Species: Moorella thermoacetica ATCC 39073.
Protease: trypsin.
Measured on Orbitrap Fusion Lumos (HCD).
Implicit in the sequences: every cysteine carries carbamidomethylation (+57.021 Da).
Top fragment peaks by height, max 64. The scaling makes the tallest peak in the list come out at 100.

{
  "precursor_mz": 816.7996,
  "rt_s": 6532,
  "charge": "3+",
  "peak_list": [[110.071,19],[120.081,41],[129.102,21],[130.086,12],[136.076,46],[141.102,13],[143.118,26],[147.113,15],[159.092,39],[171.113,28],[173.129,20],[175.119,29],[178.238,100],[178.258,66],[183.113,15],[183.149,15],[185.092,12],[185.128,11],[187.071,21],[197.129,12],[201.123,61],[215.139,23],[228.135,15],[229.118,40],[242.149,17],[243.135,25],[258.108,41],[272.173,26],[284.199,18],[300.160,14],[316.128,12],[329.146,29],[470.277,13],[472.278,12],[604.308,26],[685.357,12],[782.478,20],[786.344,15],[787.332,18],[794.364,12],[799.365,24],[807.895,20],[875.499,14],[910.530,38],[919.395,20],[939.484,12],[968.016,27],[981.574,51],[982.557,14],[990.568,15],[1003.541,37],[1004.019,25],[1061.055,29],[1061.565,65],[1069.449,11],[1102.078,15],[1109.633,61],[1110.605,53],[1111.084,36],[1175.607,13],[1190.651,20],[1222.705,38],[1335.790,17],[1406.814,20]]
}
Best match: GILWEAVTATALLQAGAHILLMR
Confidence in the match: 0.99
Theoretical neutral mass: 2447.3723 Da; Bond coverage: 11 of 22; Order not shown by the fragments: G1-I2, E5-T10, G16-A17, H18-M22
Annotated peaks: y_10 = 1109.633; y_9 = 981.574; imm(W) = 159.092; y_11 = 1222.705; y_8 = 910.530; y_1 = 175.119; b_2 = 171.113; a_2 = 143.118; y_6 = 782.478; y_13 = 1406.814; imm(H) = 110.071; b_3 = 284.199; y_12 = 1335.790; b_4 = 470.277